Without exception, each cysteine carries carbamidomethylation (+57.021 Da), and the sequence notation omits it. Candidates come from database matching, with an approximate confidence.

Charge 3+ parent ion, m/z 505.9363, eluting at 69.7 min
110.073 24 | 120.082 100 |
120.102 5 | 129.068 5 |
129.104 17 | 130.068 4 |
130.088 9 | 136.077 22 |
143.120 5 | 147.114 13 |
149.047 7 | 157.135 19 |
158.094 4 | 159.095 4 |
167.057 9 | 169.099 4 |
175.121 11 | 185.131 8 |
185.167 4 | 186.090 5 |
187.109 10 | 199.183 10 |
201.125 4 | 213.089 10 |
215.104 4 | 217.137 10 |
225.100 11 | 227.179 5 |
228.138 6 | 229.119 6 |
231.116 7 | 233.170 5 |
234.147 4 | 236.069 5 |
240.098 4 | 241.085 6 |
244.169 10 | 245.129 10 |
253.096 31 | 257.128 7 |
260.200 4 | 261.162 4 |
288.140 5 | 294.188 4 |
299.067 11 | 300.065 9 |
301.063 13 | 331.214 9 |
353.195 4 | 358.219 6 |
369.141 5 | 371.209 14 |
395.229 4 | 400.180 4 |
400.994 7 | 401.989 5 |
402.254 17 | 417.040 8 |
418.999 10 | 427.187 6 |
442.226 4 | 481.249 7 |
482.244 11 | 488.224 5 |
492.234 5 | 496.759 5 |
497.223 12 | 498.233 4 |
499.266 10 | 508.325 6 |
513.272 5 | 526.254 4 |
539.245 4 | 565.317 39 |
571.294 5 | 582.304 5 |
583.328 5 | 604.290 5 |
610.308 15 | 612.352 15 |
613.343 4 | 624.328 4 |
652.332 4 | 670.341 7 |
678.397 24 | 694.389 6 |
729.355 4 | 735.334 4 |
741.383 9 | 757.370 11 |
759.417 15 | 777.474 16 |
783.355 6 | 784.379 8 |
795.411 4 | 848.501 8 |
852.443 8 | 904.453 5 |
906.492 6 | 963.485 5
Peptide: DHPFLFFIQHSK
P(correct): 99%
Chemical formula: C74H102N18O17
Error: +13.2 ppm
Share of listed intensity explained: 37%
Bond coverage: 9 of 11
Species: Homo sapiens
Observed mass: 1514.787 Da
Identified fragments: imm. H at 110.073 | imm. F at 120.082 | y1-H2O at 129.104 | y1-NH3 at 130.088 | y1 at 147.114 | a2 at 225.100 | y2 at 234.147 | b2 at 253.096 | y3-H2O at 353.195 | PFL internal at 358.219 | y3 at 371.209 | y4-H2O at 481.249 | y4-NH3 at 482.244 | b4 at 497.223 | y4 at 499.266 | b5 at 610.308 | y5 at 612.352 | b6 at 757.370 | y6 at 759.417 | b7 at 904.453 | y7 at 906.492

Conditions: Sample source (organism): Homo sapiens. The proteins underwent trypsin digestion. Instrument and fragmentation method: Q Exactive, HCD.